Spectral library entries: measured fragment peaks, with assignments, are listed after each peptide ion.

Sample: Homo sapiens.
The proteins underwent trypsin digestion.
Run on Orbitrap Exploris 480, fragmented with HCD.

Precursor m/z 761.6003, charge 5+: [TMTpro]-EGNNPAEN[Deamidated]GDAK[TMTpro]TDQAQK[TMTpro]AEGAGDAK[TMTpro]
136.0615	4	?
141.1020	7	int(PA-CO)
152.0563	5	?
169.0968	9	int(PA)
230.1696	24	?
269.0874	3	?
298.1391	7	int(PAE)
304.2133	4	?
305.2137	18	whole tag
337.6743	3	?
351.6710	5	?
360.1850	16	?
388.2871	15	?
392.2456	4	?
408.7111	6	?
413.1656	8	int(PAEN[Deamidated])
434.2558	12	b1
435.7164	6	?
451.3189	20	y1
453.7454	4	?
491.2773	6	b2
522.3559	20	y2
590.3352	5	?
605.3201	30	b3
622.3475	3	?
637.3832	5	y3
674.3411	4	?
691.3689	8	a4
694.4040	14	y4
702.3362	12	b4-NH3
718.3586	4	?
719.3629	100	b4
721.3582	4	?
727.9250	6	y9++
756.4092	7	?
765.4427	3	y5
782.9097	4	?
791.9542	6	y10++
822.4624	13	y6
827.4739	4	y11++
834.4745	4	y16+++
887.4517	4	b6
891.5025	6	y12++
891.8233	7	y18+++
897.9555	5	?
926.9580	6	?
930.1669	6	y19+++
947.4932	5	?
951.5071	5	y7
973.1791	5	y20+++
991.0103	3	?
1022.5411	7	y8
1028.5316	8	?
1055.5441	3	?
1056.0408	8	?
1064.0520	5	?
1064.5502	41	?
1106.5614	5	?
1381.7098	3	?
1436.7675	4	?
1970.9708	6	?
1972.9711	5	?
1974.9805	7	?
1976.9814	5	?
Confidence in the match: fairly confident, 90%